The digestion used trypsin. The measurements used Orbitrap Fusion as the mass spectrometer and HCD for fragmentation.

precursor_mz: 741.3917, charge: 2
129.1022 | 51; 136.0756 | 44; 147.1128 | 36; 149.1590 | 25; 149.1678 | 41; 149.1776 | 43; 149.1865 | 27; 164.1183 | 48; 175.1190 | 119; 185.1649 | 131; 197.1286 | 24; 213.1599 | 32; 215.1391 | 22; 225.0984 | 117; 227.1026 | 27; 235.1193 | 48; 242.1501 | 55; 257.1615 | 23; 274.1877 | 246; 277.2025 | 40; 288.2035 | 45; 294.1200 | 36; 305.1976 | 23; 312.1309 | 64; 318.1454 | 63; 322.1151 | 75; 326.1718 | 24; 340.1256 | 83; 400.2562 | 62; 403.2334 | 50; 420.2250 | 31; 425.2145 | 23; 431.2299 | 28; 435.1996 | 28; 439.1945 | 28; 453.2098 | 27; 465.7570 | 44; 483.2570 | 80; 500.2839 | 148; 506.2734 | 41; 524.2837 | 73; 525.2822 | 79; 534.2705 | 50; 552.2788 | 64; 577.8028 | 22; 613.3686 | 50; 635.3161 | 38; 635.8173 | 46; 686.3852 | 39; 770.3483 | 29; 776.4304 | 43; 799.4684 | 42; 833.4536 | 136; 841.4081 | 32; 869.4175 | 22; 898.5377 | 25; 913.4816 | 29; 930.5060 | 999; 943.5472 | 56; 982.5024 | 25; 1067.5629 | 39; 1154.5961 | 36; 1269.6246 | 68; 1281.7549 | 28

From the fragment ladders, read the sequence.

The precursor sits at m/z 741.3917 with charge 2+, so the neutral mass is 1480.769 Da.

For the y series, read from the C-terminus and start from water plus a proton (19.018):
y1 175.1190: +156.1012 = R
y2 274.1877: +99.0687 = V
y3 403.2334: +129.0457 = E
y4 500.2839: +97.0505 = P
y5 613.3686: +113.0847 = L/I
y6 776.4304: +163.0618 = Y
y7 833.4536: +57.0232 = G
y8 930.5060: +97.0524 = P
y9 1067.5629: +137.0569 = H
y10 1154.5961: +87.0332 = S
y11 1269.6246: +115.0285 = possibly D
Gap from the last y ion to MH+: 212.15 = a gap consistent with L/I + V

The b series is read from the N-terminus and starts from a proton (1.007):
b2 213.1599: +212.1526 = a gap consistent with L/I + V
b 552.2788: +339.1189 = a stretch that the mass alone does not identify
b 869.4175: +317.1387 = a gap consistent with M + W
b 982.5024: +113.0849 = L/I

Sequence with mass gaps: [212.1526][115.0285]SHPGYLPEVR. L stands for leucine or isoleucine, which have the same mass.

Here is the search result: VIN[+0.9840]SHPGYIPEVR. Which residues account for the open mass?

VI weighs 212.152, for the gap of 212.1526.
N[+0.9840] weighs 115.027, for the gap of 115.0285.
Whole peptide: calculated 1480.767 Da, measured 1480.769.

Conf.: 99%
Annotation:
- imm(Y), 136.0756
- y1, 175.1190
- a2, 185.1649
- b2, 213.1599
- SH internal, 225.0984
- PE internal, 227.1026
- HP internal, 235.1193
- y2-NH3, 257.1615
- y2, 274.1877
- PGY internal, 318.1454
- N[+0.9840]SH-H2O internal, 322.1151
- PEV internal, 326.1718
- N[+0.9840]SH internal, 340.1256
- y3, 403.2334
- PGYI internal, 431.2299
- IN[+0.9840]SH internal, 453.2098
- y8(2+), 465.7570
- y4-NH3, 483.2570
- y4, 500.2839
- a5, 524.2837
- y9-H2O(2+), 525.2822
- b5-H2O, 534.2705
- b5, 552.2788
- y10(2+), 577.8028
- y5, 613.3686
- y11(2+), 635.3161
- y11(2+)+i, 635.8173
- y6, 776.4304
- y7, 833.4536
- b8, 869.4175
- y8-NH3, 913.4816
- y8, 930.5060
- b9, 982.5024
- y9, 1067.5629
- y10, 1154.5961
- y11, 1269.6246